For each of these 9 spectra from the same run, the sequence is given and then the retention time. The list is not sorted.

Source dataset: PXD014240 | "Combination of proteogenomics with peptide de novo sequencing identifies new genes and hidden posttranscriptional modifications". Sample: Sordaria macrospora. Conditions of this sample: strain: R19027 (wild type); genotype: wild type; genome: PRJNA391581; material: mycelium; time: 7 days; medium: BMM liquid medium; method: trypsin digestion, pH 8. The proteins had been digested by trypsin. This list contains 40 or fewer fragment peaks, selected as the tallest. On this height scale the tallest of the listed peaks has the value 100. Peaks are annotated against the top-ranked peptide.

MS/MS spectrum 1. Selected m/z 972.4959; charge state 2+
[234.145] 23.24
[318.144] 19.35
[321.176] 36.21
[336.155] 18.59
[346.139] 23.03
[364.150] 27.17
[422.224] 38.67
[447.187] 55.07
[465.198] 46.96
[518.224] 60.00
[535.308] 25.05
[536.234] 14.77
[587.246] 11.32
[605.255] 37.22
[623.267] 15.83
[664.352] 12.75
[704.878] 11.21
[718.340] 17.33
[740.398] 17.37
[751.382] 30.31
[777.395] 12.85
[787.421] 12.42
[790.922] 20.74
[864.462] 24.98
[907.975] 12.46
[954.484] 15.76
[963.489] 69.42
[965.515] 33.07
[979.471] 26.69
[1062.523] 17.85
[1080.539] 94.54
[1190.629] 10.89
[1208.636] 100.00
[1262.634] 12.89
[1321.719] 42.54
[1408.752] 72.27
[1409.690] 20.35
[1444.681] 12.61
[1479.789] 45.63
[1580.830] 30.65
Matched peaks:
- y(2) +SK, 234.15
- y(3) +S, 321.18
- y(4) +T, 422.22
- y(5) +L, 535.31
- y(6) +E, 664.35
- y(7) +S, 751.38
- y(9) +TL, 965.52
- y(11) +KD, 1208.64
- y(12) +L, 1321.72
- y(13) +S, 1408.75
- y(13)^2, 704.88
- y(14) +A, 1479.79
- y(14)^2, 740.40
- y(15) +T, 1580.83
- y(15)^2, 790.92
- y(17)^2 +SF, 907.98
- b(3) +(+42.01)-SSF, 364.15
- b(4) +T, 465.20
- b(5) +A, 536.23
- b(6) +S, 623.27
- b(9) +LKD, 979.47
- b(13), 1409.69
- y(11)-H2O, 1190.63
- b(3)-H2O, 346.14
- b(4)-H2O, 447.19
- b(5)-H2O, 518.22
- b(6)-H2O, 605.26
- b(7)-H2O, 718.34
- b(12)-H2O, 1262.63
- a(3), 336.16
- prec-H2O^2, 963.49
Proposed sequence: (+42.01)-SSFTASLKDTLSELTSSK
Est. probability: 99%
Recorded at 89.7 min

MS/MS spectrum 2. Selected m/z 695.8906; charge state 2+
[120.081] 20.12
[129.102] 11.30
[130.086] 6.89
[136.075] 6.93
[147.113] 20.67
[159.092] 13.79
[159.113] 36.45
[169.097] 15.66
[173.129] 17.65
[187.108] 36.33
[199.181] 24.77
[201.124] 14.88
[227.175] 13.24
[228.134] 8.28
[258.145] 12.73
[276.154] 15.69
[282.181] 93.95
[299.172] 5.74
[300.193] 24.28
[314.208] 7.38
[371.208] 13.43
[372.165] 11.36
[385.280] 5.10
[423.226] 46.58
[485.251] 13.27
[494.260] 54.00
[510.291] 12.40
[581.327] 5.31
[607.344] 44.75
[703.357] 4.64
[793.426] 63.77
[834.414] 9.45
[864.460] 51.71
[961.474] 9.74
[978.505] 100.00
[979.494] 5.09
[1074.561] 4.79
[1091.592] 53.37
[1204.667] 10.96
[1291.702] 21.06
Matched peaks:
- y(1) +K, 147.11
- y(2) +E, 276.15
- y(3) +F, 423.23
- y(4) +A, 494.26
- y(5) +L, 607.34
- y(6) +W, 793.43
- y(7) +A, 864.46
- y(8) +N, 978.51
- y(9) +L, 1091.59
- y(10) +L, 1204.67
- y(11) +S, 1291.70
- b(2) +VS, 187.11
- b(3) +L, 300.19
- y(1)-H2O, 129.10
- y(1)-NH3, 130.09
- y(2)-H2O, 258.15
- y(8)-NH3, 961.47
- y(9)-NH3, 1074.56
- b(2)-H2O, 169.10
- b(3)-H2O, 282.18
- b(5)-NH3, 510.29
- b(6)-NH3, 581.33
- a(2), 159.11
- int SL-CO, 173.13
- int LL-CO, 199.18
- int SL, 201.12
- int LL, 227.18
- int LN, 228.13
- int LNA, 299.17
- int SLL, 314.21
- int AWL, 371.21
- int NAW, 372.17
- int LNAW, 485.25
- imm. F, 120.08
- imm. W, 159.09
Proposed sequence: VSLLNAWLAFEK
Est. probability: 99%
Recorded at 90.9 min

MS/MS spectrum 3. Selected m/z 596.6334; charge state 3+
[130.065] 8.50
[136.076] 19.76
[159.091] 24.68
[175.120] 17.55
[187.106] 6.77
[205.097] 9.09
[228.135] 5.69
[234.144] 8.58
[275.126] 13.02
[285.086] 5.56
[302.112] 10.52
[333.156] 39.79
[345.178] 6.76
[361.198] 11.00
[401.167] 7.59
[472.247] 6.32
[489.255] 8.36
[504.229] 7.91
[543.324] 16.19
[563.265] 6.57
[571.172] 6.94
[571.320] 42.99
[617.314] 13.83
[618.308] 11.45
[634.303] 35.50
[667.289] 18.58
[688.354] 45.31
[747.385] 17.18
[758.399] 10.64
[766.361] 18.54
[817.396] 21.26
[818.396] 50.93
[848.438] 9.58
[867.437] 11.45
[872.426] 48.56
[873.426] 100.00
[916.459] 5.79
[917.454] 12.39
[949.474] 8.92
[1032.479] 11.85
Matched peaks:
- y(1) +R, 175.12
- y(2) +W, 361.20
- y(3) +Q, 489.26
- y(4) +Q, 617.31
- y(5) +A, 688.35
- y(6) +E, 817.40
- y(7) +V, 916.46
- b(4), 472.25
- b(5) +V, 571.32
- b(7) +WD, 872.43
- a(5), 543.32
- imm. W, 159.09
Proposed sequence: RDLSVWDVEAQQWR
Est. probability: 99%
Recorded at 58.7 min

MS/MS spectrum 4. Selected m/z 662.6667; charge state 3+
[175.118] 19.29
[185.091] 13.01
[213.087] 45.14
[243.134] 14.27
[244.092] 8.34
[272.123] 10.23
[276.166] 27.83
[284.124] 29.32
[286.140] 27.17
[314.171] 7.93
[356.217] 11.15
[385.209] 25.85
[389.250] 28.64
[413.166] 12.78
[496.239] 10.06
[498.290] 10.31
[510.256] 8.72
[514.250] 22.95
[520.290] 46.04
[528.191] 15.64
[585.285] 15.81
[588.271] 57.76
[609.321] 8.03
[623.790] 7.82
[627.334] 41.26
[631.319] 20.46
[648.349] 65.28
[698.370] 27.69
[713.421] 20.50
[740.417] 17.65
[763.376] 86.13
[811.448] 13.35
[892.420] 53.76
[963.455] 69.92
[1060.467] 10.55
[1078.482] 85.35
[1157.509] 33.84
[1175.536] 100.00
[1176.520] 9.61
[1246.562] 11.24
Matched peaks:
- y(1) +R, 175.12
- y(2) +T, 276.17
- y(3) +L, 389.25
- y(4) +M, 520.29
- y(5) +Q, 648.35
- y(6) +D, 763.38
- y(7) +E, 892.42
- y(8) +A, 963.46
- y(9) +D, 1078.48
- y(10) +P, 1175.54
- y(10)^2, 588.27
- y(11) +A, 1246.56
- y(11)^2, 623.79
- b(3) +IGD, 286.14
- b(4) +V, 385.21
- b(5) +I, 498.29
- b(6) +E, 627.33
- b(7) +L, 740.42
- b(8) +A, 811.45
- y(5)-NH3, 631.32
- y(9)-H2O, 1060.47
- b(6)-H2O, 609.32
- int PD-CO, 185.09
- int PD, 213.09
- int IE, 243.13
- int DQ, 244.09
- int GDV, 272.12
- int APD, 284.12
- int ELA, 314.17
- int IEL, 356.22
- int PDAE, 413.17
- int PDAED, 528.19
Proposed sequence: IGDVIELAPDAEDQMLTR
Est. probability: 99%
Recorded at 74.1 min

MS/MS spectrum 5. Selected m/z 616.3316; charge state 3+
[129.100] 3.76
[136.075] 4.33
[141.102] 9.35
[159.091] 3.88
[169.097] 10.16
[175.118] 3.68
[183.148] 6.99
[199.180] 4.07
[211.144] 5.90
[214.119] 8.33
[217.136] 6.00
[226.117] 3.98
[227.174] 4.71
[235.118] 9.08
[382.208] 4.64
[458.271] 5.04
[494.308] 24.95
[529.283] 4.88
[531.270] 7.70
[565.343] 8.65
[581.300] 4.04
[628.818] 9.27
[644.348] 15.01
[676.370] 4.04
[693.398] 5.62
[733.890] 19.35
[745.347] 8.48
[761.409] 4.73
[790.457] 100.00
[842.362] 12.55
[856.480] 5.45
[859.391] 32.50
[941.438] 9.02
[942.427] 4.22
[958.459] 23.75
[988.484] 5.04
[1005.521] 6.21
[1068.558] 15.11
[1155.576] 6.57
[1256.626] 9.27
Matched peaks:
- y(4), 494.31
- y(5) +A, 565.34
- y(6) +Q, 693.40
- y(7) +P, 790.46
- b(5), 529.28
- b(7) +SE, 745.35
- b(8) +N, 859.39
- b(9) +V, 958.46
- y(6)-NH3, 676.37
- b(8)-NH3, 842.36
- b(9)-NH3, 941.44
- a(2), 217.14
- int AP-CO, 141.10
- int AP, 169.10
- int NV, 214.12
- int PQ, 226.12
- int PH, 235.12
- int PGLN, 382.21
- int PQAPHI, 644.35
Proposed sequence: FPGLNSENVVPQAPHIK
Est. probability: 98%
Recorded at 53.4 min

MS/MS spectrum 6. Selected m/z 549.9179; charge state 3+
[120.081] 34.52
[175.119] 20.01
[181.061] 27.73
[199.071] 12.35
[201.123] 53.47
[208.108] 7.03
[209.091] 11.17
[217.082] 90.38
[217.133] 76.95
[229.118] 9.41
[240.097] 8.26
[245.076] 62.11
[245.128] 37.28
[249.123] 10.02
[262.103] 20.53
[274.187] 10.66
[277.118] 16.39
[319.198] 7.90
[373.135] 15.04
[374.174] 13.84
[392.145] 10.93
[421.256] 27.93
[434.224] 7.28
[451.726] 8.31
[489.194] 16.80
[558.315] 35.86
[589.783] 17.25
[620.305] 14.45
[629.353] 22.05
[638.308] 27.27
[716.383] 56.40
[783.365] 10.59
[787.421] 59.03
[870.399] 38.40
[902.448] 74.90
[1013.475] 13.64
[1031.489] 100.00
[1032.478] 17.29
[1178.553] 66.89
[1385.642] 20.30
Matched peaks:
- y(1) +R, 175.12
- y(2) +V, 274.19
- y(3) +F, 421.26
- y(4) +H, 558.32
- y(5) +A, 629.35
- y(6) +S, 716.38
- y(7) +A, 787.42
- y(8) +D, 902.45
- y(8)^2, 451.73
- y(9) +E, 1031.49
- y(10) +F, 1178.55
- y(10)^2, 589.78
- y(11)^2 +P, 638.31
- b(2) +DE, 245.08
- b(3) +Q, 373.14
- y(9)-H2O, 1013.48
- a(2), 217.08
- int PF-CO, 217.13
- int PF, 245.13
- int FE-CO, 249.12
- int FE, 277.12
- int FED, 392.15
- int PFED, 489.19
- imm. F, 120.08
Proposed sequence: DEQPFEDASAHFVR
Est. probability: 99%
Likely co-fragmented peptide: DLSYWDTAK, charge 2, m/z 549.76; its peaks: b(2) 229.12, y(3) 319.20, y(4) 434.22, y(5) 620.31, y(6) 783.37, y(7) 870.40
Recorded at 45.4 min

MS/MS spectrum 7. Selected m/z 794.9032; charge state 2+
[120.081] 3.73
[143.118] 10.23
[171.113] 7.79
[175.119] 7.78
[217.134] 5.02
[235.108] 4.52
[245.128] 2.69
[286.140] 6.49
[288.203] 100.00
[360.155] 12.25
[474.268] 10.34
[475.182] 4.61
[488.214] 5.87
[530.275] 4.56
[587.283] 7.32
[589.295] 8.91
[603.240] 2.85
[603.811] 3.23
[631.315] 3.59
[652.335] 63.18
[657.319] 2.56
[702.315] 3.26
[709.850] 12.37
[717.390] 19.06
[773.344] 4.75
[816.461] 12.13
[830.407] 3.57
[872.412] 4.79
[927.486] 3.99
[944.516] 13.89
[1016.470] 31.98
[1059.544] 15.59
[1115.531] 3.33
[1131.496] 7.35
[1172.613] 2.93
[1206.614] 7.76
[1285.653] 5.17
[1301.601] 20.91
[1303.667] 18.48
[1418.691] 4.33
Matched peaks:
- y(1) +R, 175.12
- y(2) +I, 288.20
- y(4) +AD, 474.27
- y(5) +D, 589.30
- y(6) +K, 717.39
- y(7) +V, 816.46
- y(8) +Q, 944.52
- y(9) +D, 1059.54
- y(9)^2, 530.28
- y(10) +F, 1206.61
- y(10)^2, 603.81
- y(11) +P, 1303.67
- y(11)^2, 652.34
- y(12) +D, 1418.69
- y(12)^2, 709.85
- b(2) +AV, 171.11
- b(3) +D, 286.14
- b(7), 773.34
- b(8) +V, 872.41
- b(10) +KD, 1115.53
- b(12) +AD, 1301.60
- y(8)-NH3, 927.49
- y(11)-H2O, 1285.65
- a(2), 143.12
- int PF-CO, 217.13
- int PF, 245.13
- int DPF, 360.16
- int DPFD, 475.18
- int PFDQ, 488.21
- int PFDQV, 587.28
- imm. F, 120.08
Proposed sequence: AVDPFDQVKDADIR
Est. probability: 99%
Recorded at 47.4 min

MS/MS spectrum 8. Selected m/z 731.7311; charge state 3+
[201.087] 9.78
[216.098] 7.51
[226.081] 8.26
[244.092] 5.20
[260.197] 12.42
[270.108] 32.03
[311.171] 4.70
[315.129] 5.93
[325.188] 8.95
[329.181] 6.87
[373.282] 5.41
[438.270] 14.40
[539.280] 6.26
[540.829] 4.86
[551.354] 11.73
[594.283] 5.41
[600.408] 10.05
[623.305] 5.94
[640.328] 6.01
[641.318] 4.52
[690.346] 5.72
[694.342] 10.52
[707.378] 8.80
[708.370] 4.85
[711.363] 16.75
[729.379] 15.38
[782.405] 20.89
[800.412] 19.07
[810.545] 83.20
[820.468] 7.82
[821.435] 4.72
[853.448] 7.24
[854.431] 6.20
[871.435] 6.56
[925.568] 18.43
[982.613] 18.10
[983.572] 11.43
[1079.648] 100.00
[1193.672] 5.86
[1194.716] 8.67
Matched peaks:
- y(2) +LK, 260.20
- y(3) +I, 373.28
- y(5) +NL, 600.41
- y(7) +PL, 810.55
- y(8) +D, 925.57
- y(10) +PG, 1079.65
- b(2) +QS, 216.10
- b(3) +L, 329.18
- b(7), 729.38
- b(8) +A, 800.41
- b(3)-H2O, 311.17
- b(5)-H2O, 539.28
- b(6)-H2O, 640.33
- b(6)-NH3, 641.32
- b(7)-H2O, 711.36
- b(8)-H2O, 782.41
- b(9)-H2O, 853.45
- b(9)-NH3, 854.43
- int AE, 201.09
- int EN-H2O, 226.08
- int EN, 244.09
- int PGD, 270.11
- int AEN, 315.13
- int PLN, 325.19
- int PLNL, 438.27
- int PLNLI, 551.35
Proposed sequence: QSLLDTAAAENPGDPLNLILK
Est. probability: 99%
Recorded at 95.4 min

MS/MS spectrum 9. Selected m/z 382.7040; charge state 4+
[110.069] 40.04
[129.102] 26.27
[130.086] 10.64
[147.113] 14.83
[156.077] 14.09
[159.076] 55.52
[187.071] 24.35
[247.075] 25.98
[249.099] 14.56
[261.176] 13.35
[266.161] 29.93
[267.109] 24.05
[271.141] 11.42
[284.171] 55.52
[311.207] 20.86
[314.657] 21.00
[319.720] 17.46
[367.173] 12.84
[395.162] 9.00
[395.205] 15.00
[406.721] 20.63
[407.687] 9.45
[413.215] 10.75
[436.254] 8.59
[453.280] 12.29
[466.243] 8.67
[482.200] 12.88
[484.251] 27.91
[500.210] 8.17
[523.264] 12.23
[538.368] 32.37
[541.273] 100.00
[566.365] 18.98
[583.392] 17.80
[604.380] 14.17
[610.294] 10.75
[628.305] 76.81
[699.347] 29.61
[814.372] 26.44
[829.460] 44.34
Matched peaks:
- y(1) +K, 147.11
- y(2) +H, 284.17
- y(3) +E, 413.22
- y(4) +A, 484.25
- y(5) +G, 541.27
- y(5)^2, 271.14
- y(6) +S, 628.31
- y(6)^2, 314.66
- y(7) +A, 699.35
- y(8) +D, 814.37
- y(8)^2, 407.69
- b(2)^2 +KK, 129.10
- b(5) +VNL, 583.39
- b(7) +MD, 829.46
- y(1)-NH3, 130.09
- y(2)-H2O, 266.16
- y(3)-H2O, 395.21
- y(4)-H2O, 466.24
- y(5)-H2O, 523.26
- y(6)-H2O, 610.29
- b(4)-NH3, 453.28
- b(5)-NH3, 566.37
- b(7)-NH3^2, 406.72
- int AS, 159.08
- int DA, 187.07
- int MD, 247.08
- int EH-H2O, 249.10
- int EH, 267.11
Proposed sequence: KKVNLMDASGAEHK
Est. probability: 99%
Recorded at 5.1 min